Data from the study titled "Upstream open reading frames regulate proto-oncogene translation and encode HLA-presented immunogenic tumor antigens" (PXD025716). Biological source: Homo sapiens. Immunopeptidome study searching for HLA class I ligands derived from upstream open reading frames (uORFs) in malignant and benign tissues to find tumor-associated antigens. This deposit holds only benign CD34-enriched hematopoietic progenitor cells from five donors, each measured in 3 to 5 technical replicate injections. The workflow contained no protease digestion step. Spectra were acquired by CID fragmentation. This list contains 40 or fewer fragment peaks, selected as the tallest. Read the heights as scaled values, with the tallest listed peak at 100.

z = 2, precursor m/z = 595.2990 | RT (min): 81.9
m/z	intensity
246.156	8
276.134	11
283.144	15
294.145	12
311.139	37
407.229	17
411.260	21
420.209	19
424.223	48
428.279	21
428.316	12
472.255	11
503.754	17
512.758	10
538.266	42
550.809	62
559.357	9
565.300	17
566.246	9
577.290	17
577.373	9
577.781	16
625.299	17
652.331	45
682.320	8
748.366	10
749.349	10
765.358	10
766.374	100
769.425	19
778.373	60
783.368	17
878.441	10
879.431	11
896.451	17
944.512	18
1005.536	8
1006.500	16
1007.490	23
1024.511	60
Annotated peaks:
ion	m/z
y(2) +QF	294.145
y(3) +L	407.229
y(5) +GT	565.300
y(6) +S	652.331
y(7) +N	766.374
b(2) +FY	311.139
b(3) +I	424.223
b(4) +N	538.266
b(5) +S	625.299
b(6) +G	682.320
b(7) +T	783.368
b(8) +L	896.451
b(9) +Q	1024.511
y(2)-H2O	276.134
y(7)-H2O	748.366
y(7)-NH3	749.349
b(7)-H2O	765.358
b(8)-H2O	878.441
b(8)-NH3	879.431
b(9)-H2O	1006.500
b(9)-NH3	1007.490
a(2)	283.144
Suggested sequence: FYINSGTLQF (confident, 99%)
Molecular formula: C57H80N12O16
Monoisotopic mass: 1188.5815 Da
Matched intensity: 62%
Backbone bonds with an ion: 8 of 9
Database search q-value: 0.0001
From protein: Ubinuclein-1 (UBN1, Q9NPG3)
Organism: Homo sapiens
Neutral mass: 1188.583 Da